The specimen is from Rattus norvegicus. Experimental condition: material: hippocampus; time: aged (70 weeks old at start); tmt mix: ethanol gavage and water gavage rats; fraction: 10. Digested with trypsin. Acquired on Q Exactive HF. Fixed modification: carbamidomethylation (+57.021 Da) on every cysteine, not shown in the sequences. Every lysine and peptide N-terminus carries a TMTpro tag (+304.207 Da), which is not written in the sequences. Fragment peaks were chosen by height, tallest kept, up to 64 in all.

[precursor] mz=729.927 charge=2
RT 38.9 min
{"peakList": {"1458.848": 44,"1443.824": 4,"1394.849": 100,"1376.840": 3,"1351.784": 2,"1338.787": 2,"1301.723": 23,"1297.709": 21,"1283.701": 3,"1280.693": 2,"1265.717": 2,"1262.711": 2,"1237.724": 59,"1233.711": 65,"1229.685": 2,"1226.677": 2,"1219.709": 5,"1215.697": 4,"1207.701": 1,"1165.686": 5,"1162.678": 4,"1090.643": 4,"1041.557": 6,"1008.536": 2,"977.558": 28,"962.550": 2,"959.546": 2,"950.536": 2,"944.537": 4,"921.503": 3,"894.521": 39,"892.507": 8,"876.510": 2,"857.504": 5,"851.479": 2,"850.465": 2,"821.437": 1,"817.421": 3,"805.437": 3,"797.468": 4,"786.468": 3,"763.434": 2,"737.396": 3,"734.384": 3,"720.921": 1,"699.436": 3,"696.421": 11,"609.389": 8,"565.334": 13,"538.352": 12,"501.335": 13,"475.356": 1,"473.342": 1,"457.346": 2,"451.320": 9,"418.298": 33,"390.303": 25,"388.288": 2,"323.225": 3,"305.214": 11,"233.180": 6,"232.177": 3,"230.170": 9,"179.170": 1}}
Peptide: IM[Oxidation]PTSASK, 99%
Chemical formula: C51[13C]14H113N11[15N]4O19S | Calculated monoisotopic mass: 1457.8409 Da | Intensity explained: 43% | Cleavages seen: 7 of 7 | Protein match: Vesicle-associated membrane protein-associated protein B (Vapb, Q9Z269) | Residues: 140-147 | Protein's organism: Rattus norvegicus
What each peak is: {"y1": 451.320, "y2": 538.352, "y3": 609.389, "y4": 696.421, "y5": 797.468, "y6": 894.521, "y7": 1041.557, "b1": 418.298, "b2": 565.334, "b4": 763.434, "b5": 850.465, "b6": 921.503, "b7": 1008.536, "y6-H2O": 876.510, "y7-CH4SO": 977.558, "b2-CH4SO": 501.335, "b4-CH4SO": 699.436, "b5-CH4SO": 786.468, "b6-CH4SO": 857.504, "b7-CH4SO": 944.537, "a1": 390.303, "prec-H2O++": 720.921, "prec": 1458.848, "whole tag": 305.214}